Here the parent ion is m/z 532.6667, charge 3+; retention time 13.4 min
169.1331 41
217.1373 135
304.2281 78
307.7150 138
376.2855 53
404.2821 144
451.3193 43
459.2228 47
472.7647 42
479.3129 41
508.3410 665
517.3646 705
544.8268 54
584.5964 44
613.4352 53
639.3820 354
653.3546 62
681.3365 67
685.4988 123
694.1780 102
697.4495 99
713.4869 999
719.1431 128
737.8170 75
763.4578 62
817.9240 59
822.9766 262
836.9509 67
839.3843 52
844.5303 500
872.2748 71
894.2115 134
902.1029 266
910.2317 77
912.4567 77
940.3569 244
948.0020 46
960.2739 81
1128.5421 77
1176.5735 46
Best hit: [TMTpro]-VIPVMLMGK[TMTpro], 99%
PTMs: a TMTpro tag on the N-terminus and a TMTpro tag on K9; Monoisotopic mass: 1594.9800 Da; Precursor error: -1.1 ppm; Share of listed intensity explained: 54%; Bond coverage: 7 of 8; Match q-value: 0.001
Annotation:
mz,ion
451.3193,y1
508.3410,y2
639.3820,y3
404.2821,b1
517.3646,b2
713.4869,b4
844.5303,b5
376.2855,a1

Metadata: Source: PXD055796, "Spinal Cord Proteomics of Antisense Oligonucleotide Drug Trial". Sampled organism(s): Homo sapiens. The sample: run type: fraction series; material: spinal cord tissue; extract: high-pH reversed-phase peptide fraction; fraction: 60. Cleavage enzyme: trypsin. Spectra were acquired by HCD fragmentation; the instrument was Orbitrap Astral.